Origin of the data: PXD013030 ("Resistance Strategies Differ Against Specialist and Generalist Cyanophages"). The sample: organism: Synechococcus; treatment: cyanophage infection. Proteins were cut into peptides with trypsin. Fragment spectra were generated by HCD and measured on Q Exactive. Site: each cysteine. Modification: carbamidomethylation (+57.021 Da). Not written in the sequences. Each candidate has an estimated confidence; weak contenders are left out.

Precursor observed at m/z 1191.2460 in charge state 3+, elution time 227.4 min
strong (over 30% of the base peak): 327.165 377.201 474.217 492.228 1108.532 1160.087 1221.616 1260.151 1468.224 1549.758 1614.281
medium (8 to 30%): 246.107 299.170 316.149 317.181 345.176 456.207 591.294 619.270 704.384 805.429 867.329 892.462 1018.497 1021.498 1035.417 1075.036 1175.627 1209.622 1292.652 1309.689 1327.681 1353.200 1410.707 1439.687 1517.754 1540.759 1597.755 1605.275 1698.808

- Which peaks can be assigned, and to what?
  - b3, 246.11
- SVE internal, 316.15
- a4, 317.18
- b4-H2O, 327.17
- b4, 345.18
- y3, 377.20
- b5-H2O, 456.21
- b5, 474.22
- y4, 492.23
- y5, 591.29
- b6-H2O, 619.27
- y6, 704.38
- y7, 805.43
- b8, 867.33
- y8, 892.46
- y19(2+), 1018.50
- y9, 1021.50
- b10-H2O, 1035.42
- y20(2+), 1075.04
- y10, 1108.53
- y22(2+), 1160.09
- y23(2+), 1209.62
- y11, 1221.62
- y24(2+), 1260.15
- y12, 1292.65
- y25(2+), 1309.69
- y26(2+), 1353.20
- y27(2+), 1410.71
- y13, 1439.69
- y28(2+), 1468.22
- y29-CH4SO(2+), 1517.75
- y29(2+), 1549.76
- y15, 1597.76
- y30-H2O(2+), 1605.28
- y30(2+), 1614.28
- y16, 1698.81

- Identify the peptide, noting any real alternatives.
  1) ASSVEYDDSVTVGILHSLTGTM[Oxidation]AISESTLVDTEK (99%)

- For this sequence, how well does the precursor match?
  We calculate m/z 1191.2451, so the error is +0.8 ppm.